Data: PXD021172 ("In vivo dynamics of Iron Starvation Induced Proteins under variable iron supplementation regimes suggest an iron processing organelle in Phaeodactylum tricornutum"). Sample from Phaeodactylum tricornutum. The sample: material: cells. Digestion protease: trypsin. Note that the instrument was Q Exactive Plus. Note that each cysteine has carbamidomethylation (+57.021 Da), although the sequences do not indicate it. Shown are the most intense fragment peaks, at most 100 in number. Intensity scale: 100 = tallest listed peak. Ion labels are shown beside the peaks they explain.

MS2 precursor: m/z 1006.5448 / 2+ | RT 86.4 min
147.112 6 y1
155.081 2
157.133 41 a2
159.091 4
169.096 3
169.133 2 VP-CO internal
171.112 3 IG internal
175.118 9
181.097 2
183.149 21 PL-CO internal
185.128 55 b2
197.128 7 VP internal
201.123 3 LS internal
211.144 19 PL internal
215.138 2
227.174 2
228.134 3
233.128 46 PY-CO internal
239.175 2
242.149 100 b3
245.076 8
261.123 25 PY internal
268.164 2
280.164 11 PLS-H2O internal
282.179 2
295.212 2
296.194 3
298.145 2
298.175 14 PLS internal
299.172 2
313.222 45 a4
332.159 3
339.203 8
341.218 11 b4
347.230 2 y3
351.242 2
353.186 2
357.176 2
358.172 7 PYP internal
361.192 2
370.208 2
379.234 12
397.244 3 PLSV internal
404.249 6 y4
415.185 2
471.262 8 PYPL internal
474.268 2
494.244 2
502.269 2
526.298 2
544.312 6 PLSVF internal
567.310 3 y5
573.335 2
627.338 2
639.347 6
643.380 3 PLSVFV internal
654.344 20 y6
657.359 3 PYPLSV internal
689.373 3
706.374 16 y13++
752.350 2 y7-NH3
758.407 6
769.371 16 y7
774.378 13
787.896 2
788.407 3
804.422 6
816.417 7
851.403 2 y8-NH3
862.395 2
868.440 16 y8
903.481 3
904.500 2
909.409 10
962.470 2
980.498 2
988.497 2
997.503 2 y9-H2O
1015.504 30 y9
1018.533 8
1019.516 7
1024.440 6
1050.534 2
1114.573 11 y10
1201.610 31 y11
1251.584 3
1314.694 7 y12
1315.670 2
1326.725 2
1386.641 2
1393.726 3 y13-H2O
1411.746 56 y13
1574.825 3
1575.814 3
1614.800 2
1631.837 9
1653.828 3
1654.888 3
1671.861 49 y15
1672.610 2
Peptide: AIGVPYPLSVFVDSYGTVK (0.99)
Error: +4.2 ppm | Intensity explained: 76% | Backbone bonds with an ion: 15 of 18 | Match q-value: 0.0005 | Protein: S-adenosylmethionine synthase (PHATRDRAFT_bd913, B7S466) | Residues: 308-326 | Observed mass: 2011.075 Da | Termini: one end was not made by the enzyme